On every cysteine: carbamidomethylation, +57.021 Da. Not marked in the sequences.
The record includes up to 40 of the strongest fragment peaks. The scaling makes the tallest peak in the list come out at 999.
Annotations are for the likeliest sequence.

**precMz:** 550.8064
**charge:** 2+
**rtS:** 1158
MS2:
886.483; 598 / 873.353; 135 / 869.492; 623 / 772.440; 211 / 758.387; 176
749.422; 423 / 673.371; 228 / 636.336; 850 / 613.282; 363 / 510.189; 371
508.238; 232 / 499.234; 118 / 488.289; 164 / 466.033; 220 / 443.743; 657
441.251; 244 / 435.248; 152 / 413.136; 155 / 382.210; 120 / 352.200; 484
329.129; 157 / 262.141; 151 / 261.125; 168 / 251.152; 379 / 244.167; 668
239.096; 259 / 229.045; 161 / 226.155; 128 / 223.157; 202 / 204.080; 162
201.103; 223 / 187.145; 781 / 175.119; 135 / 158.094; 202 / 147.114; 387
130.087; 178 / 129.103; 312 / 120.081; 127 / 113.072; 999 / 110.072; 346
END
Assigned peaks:
* 147.114 = y1 +K
* 636.336 = y5
* 749.422 = y6 +L
* 886.483 = y7 +H
* 443.743 = y7++
* 352.200 = b3 +TIH
* 129.103 = y1-H2O
* 130.087 = y1-NH3
* 187.145 = a2
* 499.234 = int. HLPE(+21.98)
* 110.072 = imm. H
Likeliest peptide: TIHLPEQLK with a sodium ion in place of a proton (+21.982 Da) (unlocalised) [0.90]
Source protein: Testis-expressed protein 10 (TEX10, Q9NXF1); Residues: 37-45; Taxon: Homo sapiens; Precursor neutral mass: 1099.598 Da

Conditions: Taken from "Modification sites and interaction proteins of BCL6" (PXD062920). The biological material was derived from Homo sapiens. Recorded for this sample: material: BCL6 immunocomplex gel band; extract: BCL6 immunoprecipitation, in-gel trypsin digest; treatment: bait: BCL6. Enzyme used for proteolysis: trypsin. Spectra were acquired by HCD fragmentation; the instrument was Orbitrap Fusion Lumos.